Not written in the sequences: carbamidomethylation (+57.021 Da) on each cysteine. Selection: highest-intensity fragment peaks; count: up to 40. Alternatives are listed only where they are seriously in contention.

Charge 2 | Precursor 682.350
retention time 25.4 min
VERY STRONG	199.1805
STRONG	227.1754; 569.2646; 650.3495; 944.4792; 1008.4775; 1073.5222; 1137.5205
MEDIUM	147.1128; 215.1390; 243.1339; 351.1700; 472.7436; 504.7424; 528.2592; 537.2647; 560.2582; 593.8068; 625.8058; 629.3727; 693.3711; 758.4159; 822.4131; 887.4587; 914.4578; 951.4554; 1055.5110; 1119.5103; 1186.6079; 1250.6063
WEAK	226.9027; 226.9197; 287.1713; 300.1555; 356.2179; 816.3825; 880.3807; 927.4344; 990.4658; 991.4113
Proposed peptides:
* LLEGEESRVGM[+15.9949]K 0.99
Modifications: oxidation on M11; Matched intensity: 93%; Cleavages seen: 9 of 11; Neutral mass: 1362.685 Da
What each peak is:
147.1128 y1
199.1805 a2
215.1390 int LE-CO
227.1754 b2
243.1339 int LE
287.1713 y3-CH4SO
300.1555 int LEG
351.1700 y3
356.2179 b3
472.7436 y9-CH4SO++
504.7424 y9++
537.2647 y10-CH4SO++
560.2582 y10-H2O++
569.2646 y10++
593.8068 y11-CH4SO++
625.8058 y11++
629.3727 y6-CH4SO
650.3495 prec-CH4SO++
693.3711 y6
758.4159 y7-CH4SO
822.4131 y7
887.4587 y8-CH4SO
914.4578 b8
944.4792 y9-CH4SO
951.4554 y8
990.4658 y9-H2O
1008.4775 y9
1073.5222 y10-CH4SO
1119.5103 y10-H2O
1137.5205 y10
1186.6079 y11-CH4SO
1250.6063 y11

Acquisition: Sample source (organism): Doryteuthis pealeii. The proteins were cleaved with trypsin. Instrument: Orbitrap Exploris 480; fragmentation: HCD.